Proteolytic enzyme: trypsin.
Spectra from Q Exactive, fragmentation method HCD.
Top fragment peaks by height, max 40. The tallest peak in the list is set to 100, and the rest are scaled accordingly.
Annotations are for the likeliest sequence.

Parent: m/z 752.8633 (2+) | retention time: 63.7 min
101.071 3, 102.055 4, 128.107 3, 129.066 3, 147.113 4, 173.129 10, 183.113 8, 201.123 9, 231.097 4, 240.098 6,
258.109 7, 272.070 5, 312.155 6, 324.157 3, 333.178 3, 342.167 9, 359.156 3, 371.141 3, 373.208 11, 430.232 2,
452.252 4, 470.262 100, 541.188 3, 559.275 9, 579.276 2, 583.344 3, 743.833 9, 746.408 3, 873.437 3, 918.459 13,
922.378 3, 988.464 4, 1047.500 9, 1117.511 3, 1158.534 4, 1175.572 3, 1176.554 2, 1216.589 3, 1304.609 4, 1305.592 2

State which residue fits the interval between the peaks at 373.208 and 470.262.
The match is proline (P): gap 97.054, residue mass 97.053.

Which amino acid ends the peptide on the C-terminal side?
Residue: lysine (K).

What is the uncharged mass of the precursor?
A neutral mass of 1503.712 Da follows from (m/z − 1.00728) × 2.

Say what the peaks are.
101.071 imm Q | 102.055 imm E | 147.113 y1 | 173.129 a2 | 183.113 b2-H2O | 201.123 b2 | 231.097 internal TE | 240.098 internal EQ-H2O | 258.109 internal EQ | 312.155 b3-H2O | 324.157 internal PPE | 359.156 internal TEQ | 373.208 y3 | 452.252 y4-H2O | 470.262 y4 | 579.276 y10-H2O++ | 583.344 y5 | 746.408 y6 | 918.459 y8 | 922.378 b8 | 1047.500 y9 | 1158.534 y10-NH3 | 1304.609 y11

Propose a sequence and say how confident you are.
VTEQEGDYIPPEK
Probability correct: 99%

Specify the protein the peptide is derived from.
Pescadillo homolog (PES1, A0A8V0X2P8, Gallus gallus), residues 428 to 440.

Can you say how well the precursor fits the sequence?
By calculation the m/z is 752.8619, which means an error of +1.8 ppm.

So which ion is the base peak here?
The ion at m/z 470.262 is y4, corresponding to the last 4 residues (PPEK), charge 1+.

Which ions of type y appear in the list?
y1, y3, y4, y5, y6, y8, y9 and y11.